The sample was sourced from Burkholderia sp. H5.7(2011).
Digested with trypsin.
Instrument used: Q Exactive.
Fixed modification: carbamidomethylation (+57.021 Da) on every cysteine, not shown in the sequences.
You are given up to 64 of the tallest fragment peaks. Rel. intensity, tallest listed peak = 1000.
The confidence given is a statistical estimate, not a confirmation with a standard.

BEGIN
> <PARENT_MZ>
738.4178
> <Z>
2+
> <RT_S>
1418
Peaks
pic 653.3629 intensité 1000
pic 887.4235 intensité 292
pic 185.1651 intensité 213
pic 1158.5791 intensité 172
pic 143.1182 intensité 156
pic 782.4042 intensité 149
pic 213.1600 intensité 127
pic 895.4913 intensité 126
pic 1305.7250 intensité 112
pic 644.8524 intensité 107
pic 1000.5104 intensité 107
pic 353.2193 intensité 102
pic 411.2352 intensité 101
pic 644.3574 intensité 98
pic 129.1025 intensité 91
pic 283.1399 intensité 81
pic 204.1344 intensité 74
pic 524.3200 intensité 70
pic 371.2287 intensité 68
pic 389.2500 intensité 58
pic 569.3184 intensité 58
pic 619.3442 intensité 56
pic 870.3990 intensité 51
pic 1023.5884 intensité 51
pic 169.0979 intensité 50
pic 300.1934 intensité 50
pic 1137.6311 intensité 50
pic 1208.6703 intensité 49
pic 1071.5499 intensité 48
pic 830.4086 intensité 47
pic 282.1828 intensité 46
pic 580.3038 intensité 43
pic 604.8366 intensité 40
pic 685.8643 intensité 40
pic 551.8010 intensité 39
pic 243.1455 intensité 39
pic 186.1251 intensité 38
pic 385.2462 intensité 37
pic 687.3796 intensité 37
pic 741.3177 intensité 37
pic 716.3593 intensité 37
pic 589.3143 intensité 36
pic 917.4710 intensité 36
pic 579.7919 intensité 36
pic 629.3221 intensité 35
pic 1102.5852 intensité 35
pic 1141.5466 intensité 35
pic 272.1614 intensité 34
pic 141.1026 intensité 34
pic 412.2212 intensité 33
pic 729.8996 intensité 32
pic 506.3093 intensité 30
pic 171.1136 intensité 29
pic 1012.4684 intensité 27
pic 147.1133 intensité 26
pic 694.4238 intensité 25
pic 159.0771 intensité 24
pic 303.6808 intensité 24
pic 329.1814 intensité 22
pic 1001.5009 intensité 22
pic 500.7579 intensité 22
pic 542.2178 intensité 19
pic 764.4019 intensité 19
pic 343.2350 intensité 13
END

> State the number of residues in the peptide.
Number of residues: 14.

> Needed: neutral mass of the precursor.
Computed: 1474.821 Da. Method: (m/z − 1.00728) × 2.

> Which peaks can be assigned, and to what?
mz,ion
653.36,y12²⁺
143.12,a2
782.40,y7
895.49,y8
1305.73,y12
644.85,y12-NH3²⁺
411.24,internal PANK
644.36,y12-H2O²⁺
129.10,y1-H2O
283.14,internal PAN
204.13,y2
524.32,internal PANKI
389.25,y4
569.32,y10²⁺
619.34,y6
1023.59,y9
169.10,internal PA
1137.63,y10
1208.67,y11
282.18,internal IPA
604.84,y11²⁺
243.15,internal NK
186.13,y2-H2O
687.38,internal PANKIY
141.10,internal PA-CO
729.90,parent-NH3²⁺
171.11,b2
147.11,y1
694.42,b7
764.40,y7-H2O

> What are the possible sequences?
{"GIPANKIYTEGKGK": 0.99}

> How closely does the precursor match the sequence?
We calculate m/z 738.4145, so the error is +4.5 ppm.

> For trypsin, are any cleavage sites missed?
The missed-cleavage count is 2, with no cut after K6 and K12.